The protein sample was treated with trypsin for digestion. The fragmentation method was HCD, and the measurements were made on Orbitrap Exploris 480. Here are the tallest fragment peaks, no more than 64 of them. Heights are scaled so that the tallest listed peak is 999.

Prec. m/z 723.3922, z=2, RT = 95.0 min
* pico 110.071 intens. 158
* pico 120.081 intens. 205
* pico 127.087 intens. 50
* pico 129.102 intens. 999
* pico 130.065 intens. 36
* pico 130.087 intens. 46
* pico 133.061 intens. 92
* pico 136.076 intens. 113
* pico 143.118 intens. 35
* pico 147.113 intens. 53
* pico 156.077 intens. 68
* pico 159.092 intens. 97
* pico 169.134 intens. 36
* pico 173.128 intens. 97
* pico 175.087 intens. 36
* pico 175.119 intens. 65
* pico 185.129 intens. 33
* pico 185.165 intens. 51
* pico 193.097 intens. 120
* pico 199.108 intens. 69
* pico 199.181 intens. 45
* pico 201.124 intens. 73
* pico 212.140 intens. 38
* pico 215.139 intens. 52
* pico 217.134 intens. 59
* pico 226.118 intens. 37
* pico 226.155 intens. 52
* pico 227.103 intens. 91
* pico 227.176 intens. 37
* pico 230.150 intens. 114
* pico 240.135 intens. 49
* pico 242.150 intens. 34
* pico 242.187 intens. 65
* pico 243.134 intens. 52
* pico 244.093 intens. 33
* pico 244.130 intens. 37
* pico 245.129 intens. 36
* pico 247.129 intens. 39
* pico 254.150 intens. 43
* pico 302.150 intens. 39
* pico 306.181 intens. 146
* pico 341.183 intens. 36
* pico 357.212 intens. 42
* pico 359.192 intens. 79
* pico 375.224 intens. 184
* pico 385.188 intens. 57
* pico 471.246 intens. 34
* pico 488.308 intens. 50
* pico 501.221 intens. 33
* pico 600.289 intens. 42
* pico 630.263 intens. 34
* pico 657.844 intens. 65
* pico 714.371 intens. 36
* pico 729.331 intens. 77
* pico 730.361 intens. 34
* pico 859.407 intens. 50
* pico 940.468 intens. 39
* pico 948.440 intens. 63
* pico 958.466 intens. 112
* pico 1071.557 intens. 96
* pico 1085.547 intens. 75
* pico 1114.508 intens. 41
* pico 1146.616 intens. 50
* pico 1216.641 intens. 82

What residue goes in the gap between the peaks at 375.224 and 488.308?
The separation is 113.084, consistent with leucine or isoleucine (L/I) at residue mass 113.084.

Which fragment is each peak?
129.10 is y_1-H2O, 130.09 is y_1-NH3, 147.11 is y_1, 242.19 is b_2, 357.21 is y_3-H2O, 375.22 is y_3, 488.31 is y_4, 657.84 is y_11-H2O++, 730.36 is b_6, 859.41 is b_7, 940.47 is b_8-H2O, 958.47 is b_8, 1071.56 is b_9

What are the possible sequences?
* IKEETEEVIVEK - high, 99%